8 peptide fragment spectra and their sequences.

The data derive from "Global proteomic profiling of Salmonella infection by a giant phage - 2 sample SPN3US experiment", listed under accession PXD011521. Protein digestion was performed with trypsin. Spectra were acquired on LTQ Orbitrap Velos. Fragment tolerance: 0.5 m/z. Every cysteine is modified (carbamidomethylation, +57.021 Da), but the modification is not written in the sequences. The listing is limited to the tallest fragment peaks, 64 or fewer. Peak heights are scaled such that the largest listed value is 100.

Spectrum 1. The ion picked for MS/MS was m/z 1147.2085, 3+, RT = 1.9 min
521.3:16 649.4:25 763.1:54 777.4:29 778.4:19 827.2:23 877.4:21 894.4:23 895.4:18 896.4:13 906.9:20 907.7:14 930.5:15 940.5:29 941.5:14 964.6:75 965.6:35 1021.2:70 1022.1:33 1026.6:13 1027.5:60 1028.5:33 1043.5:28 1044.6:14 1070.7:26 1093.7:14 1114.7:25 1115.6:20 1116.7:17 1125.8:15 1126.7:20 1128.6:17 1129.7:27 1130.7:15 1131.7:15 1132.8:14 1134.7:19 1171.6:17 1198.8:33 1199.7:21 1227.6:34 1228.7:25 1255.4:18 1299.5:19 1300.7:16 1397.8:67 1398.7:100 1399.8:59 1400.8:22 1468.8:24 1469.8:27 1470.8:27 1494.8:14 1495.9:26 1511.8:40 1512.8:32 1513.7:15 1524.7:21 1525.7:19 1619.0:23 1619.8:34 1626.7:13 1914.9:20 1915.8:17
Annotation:
894.4: y7
1198.8: y22^2+
1255.4: y23^2+
1021.2: b18^2+
1070.7: b19^2+
521.3: y4-NH3
877.4: y7-NH3
1026.6: b8-H2O
1495.9: b13-H2O
906.9: y16^2+ or b16^2+
1027.5: b8-NH3 or y19^2+
Interpretation: [Acetyl]-MLEQVCQLARNAGDAIMPVYDGAKPMEYAR
Certainty: 0.90
Could also be: LMNEVDDLLQQVLDCQPAESLSYQQAFQR as its M+1 isotope [0.05]
More than one peptide fits the precursor and some of the fragments.

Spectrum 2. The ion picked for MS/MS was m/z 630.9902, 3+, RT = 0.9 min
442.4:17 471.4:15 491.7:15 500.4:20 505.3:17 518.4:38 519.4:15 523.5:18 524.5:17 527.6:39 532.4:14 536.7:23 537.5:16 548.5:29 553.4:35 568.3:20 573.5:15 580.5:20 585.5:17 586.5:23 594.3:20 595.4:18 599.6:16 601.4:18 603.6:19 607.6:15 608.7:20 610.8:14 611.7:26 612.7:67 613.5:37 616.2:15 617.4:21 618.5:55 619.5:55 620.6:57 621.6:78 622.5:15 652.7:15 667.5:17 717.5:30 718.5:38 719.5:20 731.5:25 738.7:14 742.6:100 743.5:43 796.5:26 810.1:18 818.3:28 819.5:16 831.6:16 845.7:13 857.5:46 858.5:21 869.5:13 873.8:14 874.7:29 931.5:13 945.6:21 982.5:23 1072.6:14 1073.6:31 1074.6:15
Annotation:
553.4: y5
667.5: y6
796.5: y7
611.7: y11^2+
573.5: b6
869.5: b9
982.5: b10
491.7: b10^2+
548.5: b11^2+
612.7: b12^2+
718.5: b14^2+
Interpretation: IAEDGSPQALIENPPSPR
Certainty: 0.90
Could also be: none close

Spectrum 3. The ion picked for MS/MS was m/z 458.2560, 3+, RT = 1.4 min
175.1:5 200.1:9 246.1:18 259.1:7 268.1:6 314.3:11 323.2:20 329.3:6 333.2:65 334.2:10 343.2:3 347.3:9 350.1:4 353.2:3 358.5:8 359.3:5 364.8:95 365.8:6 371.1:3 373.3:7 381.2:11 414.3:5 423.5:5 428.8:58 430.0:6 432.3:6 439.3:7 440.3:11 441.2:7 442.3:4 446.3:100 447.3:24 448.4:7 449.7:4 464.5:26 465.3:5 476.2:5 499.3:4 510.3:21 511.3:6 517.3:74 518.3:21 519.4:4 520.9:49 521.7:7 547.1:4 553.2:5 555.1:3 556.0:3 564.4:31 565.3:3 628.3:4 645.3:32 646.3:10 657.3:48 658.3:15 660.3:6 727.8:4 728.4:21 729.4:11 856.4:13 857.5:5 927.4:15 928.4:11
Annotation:
446.3: y3
358.5: y6^2+
432.3: y7^2+
268.1: b3
381.2: b4
510.3: b5
657.3: b6
329.3: b6^2+
927.4: b9
464.5: b9^2+
353.2: a4
447.3: y3 M+1
511.3: b5 M+1
928.4: b9 M+1
Interpretation: GLPIEFGNVWLK
Certainty: 0.90
Could also be: none close

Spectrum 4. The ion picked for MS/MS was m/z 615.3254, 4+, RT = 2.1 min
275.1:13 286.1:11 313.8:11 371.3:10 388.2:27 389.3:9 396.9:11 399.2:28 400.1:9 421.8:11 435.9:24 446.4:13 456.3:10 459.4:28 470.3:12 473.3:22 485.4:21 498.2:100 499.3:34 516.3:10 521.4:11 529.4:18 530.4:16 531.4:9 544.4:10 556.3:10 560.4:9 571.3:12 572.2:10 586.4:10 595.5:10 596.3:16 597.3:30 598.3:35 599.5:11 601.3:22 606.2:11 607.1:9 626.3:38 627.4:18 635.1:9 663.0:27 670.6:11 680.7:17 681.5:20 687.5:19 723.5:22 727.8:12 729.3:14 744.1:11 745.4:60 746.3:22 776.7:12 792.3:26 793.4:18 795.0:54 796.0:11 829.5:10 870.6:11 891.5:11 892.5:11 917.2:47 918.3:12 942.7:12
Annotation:
275.1: y2
388.2: y3
459.4: y4
792.3: y7
745.4: y14^2+
795.0: y15^2+
917.2: y17^2+
286.1: b3
399.2: b4
498.2: b5
626.3: b6
670.6: b13^2+
727.8: b14^2+
598.3: a6
891.5: y8 or b17^2+
389.3: y3 M+1
400.1: b4 M+1
499.3: b5 M+1
627.4: b6 M+1
Interpretation: AVDLVQPFVEGLADIVDM[Oxidation]AAIQK
Certainty: 0.99
Could also be: none close

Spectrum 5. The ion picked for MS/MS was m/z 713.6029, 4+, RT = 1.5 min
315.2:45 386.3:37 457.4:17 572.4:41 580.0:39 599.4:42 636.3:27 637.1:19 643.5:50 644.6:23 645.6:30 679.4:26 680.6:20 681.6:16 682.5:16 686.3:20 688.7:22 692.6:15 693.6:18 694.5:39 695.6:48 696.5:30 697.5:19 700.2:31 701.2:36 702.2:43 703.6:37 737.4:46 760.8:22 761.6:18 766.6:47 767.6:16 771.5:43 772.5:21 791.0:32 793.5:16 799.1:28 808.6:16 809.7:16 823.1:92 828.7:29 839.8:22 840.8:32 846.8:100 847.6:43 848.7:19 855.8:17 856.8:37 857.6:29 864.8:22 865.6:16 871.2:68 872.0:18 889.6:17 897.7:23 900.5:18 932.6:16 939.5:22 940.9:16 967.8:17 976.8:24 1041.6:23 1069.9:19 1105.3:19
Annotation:
315.2: y3
386.3: y4
457.4: y5
572.4: y6
643.5: y7
771.5: y9
900.5: y10
791.0: y16^2+
939.5: y19^2+
580.0: b12^2+
766.6: b15^2+
897.7: b17^2+
976.8: b19^2+
1069.9: b21^2+
1105.3: b22^2+
889.6: a9 or y27^3+
644.6: y7 M+1
772.5: y9 M+1
Interpretation: VSVGDKTETGALIM[Oxidation]IFDSAEGAADAAPAK
Certainty: 0.99
Could also be: none close

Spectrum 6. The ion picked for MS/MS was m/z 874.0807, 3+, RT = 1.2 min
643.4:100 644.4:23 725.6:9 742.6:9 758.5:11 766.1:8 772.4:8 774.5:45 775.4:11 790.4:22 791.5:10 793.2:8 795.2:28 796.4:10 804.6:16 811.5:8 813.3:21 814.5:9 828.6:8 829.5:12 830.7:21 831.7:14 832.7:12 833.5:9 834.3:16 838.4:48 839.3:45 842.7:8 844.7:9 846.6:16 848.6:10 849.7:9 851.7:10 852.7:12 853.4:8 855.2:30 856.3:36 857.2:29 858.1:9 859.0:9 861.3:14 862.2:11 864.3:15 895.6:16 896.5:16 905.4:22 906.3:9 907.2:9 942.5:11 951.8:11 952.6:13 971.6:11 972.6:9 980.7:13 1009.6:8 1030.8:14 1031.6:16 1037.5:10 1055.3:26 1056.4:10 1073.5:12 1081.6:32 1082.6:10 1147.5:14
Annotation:
643.4: y6
790.4: y7
774.5: y14^2+
895.6: y16^2+
1081.6: y20^2+
1073.5: b10
644.4: y6 M+1
791.5: y7 M+1
Interpretation: [Acetyl]-TTDVTGTIELPEGVEM[Oxidation]VM[Oxidation]PGDNIK
Certainty: 0.90
Could also be: none close

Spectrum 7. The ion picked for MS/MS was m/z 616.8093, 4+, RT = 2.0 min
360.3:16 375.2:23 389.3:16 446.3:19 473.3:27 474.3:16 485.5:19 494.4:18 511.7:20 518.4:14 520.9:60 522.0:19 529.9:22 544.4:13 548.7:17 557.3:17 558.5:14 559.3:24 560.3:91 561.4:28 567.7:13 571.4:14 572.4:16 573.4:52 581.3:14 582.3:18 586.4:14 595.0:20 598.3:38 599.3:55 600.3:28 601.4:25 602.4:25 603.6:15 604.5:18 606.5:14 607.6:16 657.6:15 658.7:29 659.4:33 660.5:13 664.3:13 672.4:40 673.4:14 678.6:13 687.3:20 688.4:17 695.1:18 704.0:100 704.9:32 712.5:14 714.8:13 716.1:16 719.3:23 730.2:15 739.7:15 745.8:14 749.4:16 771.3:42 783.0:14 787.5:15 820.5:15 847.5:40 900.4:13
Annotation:
375.2: y3
446.3: y4
560.3: y5
659.4: y6
704.0: y13^2+
783.0: y15^2+
847.5: y16^2+
559.3: b6
672.4: b7
900.4: b9
561.4: y5 M+1
660.5: y6 M+1
Interpretation: VDTGSVLVESAGETMTDIVNAVTR
Certainty: 0.90
Could also be: none close

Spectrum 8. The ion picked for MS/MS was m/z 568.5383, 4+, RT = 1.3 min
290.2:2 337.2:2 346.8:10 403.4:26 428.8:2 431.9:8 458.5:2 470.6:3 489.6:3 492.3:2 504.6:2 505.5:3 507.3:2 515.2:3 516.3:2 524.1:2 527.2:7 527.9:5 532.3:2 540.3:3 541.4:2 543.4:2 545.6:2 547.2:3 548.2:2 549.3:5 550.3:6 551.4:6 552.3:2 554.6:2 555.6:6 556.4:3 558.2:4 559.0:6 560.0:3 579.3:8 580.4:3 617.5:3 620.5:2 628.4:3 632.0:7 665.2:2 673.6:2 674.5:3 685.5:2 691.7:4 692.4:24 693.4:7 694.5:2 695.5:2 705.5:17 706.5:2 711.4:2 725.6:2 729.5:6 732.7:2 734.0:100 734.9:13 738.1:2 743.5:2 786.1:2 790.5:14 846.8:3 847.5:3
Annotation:
705.5: y12^2+
734.0: y13^2+
790.5: y14^2+
579.3: b5
692.4: b6
346.8: b6^2+
403.4: b7^2+
431.9: b8^2+
580.4: b5 M+1
693.4: b6 M+1
Interpretation: HELAQLLGFENYAHESLATK
Certainty: 0.90
Could also be: none close